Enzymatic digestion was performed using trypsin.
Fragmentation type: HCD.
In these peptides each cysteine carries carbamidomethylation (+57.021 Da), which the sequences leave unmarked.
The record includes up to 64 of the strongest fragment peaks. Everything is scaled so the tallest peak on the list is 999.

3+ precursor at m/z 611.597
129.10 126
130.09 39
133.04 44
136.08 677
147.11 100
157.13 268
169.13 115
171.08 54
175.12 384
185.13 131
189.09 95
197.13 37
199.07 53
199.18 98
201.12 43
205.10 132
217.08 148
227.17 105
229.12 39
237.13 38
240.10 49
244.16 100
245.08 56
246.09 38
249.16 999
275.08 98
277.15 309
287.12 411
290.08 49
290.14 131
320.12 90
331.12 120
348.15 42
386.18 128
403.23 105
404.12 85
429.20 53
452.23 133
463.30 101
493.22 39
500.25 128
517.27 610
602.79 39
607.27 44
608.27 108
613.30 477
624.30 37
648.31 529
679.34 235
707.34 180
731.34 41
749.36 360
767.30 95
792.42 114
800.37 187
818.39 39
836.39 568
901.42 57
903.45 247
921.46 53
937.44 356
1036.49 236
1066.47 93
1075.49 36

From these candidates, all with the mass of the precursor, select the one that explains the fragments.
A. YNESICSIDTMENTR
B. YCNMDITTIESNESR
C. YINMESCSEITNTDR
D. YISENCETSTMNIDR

Answer: D
Match counts for b and y ions: 4 for A, 2 for B, 3 for C and 13 for D.

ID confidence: 99%
Peak assignments: 175.12 (y1), 290.14 (y2), 403.23 (y3), 517.27 (y4), 648.31 (y5), 749.36 (y6), 836.39 (y7), 937.44 (y8), 1066.47 (y9), 277.15 (b2), 493.22 (b4), 607.27 (b5), 767.30 (b6), 500.25 (y4-NH3), 731.34 (y6-H2O), 249.16 (a2), 171.08 (int(TS-H2O)), 189.09 (int(TS)), 199.07 (int(SE-H2O)), 201.12 (int(IS)), 217.08 (int(SE)), 229.12 (int(ID)), 246.09 (int(MN)), 275.08 (int(NC)), 290.08 (int(CE)), 320.12 (int(STM)), 331.12 (int(SEN)), 404.12 (int(ENC)), 133.04 (imm. C(cam)), 136.08 (imm. Y)
Probable second peptide in the scan: AIDELGTNYPK, 2+, precursor 610.81. Ions: 147.11 (y1), 185.13 (b2), 244.16 (y2), 679.34 (y6), 792.42 (y7), 921.46 (y8), 1036.49 (y9)